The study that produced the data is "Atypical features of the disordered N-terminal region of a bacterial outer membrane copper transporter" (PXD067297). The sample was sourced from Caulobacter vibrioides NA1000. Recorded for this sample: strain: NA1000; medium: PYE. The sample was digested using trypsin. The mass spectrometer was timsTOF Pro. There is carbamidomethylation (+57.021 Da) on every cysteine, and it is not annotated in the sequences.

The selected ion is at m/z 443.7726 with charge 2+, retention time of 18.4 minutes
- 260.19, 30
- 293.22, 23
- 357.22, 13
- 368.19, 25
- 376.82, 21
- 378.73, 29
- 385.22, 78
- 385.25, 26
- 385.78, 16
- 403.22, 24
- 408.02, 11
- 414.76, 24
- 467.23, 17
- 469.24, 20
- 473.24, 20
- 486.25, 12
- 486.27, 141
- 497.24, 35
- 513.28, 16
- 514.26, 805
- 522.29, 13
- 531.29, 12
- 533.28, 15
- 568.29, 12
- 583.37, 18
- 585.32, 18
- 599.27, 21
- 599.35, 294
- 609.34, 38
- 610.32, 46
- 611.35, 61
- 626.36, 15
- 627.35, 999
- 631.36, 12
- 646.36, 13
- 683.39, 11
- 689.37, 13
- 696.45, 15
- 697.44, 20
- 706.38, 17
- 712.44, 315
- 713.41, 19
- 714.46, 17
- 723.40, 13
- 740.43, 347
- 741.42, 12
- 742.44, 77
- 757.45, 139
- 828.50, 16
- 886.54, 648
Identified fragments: 260.19 -> y2 +LK | 631.36 -> y5 +EEL | 385.22 -> b3 +RVE | 514.26 -> b4 +E | 627.35 -> b5 +L | 740.43 -> b6 +L | 712.44 -> y6-H2O | 713.41 -> y6-NH3 | 368.19 -> b3-NH3 | 497.24 -> b4-NH3 | 609.34 -> b5-H2O | 610.32 -> b5-NH3 | 723.40 -> b6-NH3 | 357.22 -> a3 | 486.27 -> a4 | 599.35 -> a5 | 886.54 -> precursor
Interpretation: RVEELLK (95%)
PTMs: none | Elemental formula: C39H71N11O12 | Calculated mass: 885.5284 Da | Explained intensity: 83% | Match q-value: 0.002 | Organism: Caulobacter vibrioides | Neutral mass: 885.531 Da